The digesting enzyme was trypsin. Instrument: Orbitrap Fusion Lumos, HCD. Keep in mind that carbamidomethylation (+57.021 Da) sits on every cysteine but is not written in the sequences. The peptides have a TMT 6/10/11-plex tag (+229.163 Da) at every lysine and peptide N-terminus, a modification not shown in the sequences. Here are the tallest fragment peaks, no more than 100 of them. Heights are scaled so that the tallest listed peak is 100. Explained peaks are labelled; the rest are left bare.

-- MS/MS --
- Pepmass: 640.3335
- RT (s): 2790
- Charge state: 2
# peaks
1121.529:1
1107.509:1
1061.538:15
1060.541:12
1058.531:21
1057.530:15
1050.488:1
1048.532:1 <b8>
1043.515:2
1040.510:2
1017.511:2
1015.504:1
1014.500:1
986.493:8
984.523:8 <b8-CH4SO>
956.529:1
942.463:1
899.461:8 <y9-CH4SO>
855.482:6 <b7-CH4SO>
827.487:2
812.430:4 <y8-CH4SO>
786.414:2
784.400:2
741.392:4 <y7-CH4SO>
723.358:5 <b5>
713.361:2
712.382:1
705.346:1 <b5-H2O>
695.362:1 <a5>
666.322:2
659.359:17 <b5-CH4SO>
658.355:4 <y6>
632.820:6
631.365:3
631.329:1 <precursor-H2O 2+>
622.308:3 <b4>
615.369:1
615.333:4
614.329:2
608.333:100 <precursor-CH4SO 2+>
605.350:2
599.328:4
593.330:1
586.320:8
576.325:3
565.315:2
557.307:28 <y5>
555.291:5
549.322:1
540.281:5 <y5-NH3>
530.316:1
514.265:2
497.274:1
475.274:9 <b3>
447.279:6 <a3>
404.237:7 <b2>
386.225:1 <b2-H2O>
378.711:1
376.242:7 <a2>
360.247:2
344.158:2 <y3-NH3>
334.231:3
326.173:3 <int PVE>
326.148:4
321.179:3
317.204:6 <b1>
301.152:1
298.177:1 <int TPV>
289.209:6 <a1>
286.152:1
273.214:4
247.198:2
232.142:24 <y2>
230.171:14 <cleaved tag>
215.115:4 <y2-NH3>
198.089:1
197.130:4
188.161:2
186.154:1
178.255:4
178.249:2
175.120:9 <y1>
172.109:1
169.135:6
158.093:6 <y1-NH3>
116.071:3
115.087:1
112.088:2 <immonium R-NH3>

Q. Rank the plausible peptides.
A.
1) SSAM[+15.9949]TPVEGR: confident, 99%

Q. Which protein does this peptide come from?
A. Probable peptidoglycan glycosyltransferase FtsW (Dhaf_3384, B8G2Q2), residues 382 to 391.

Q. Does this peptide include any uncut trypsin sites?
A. No.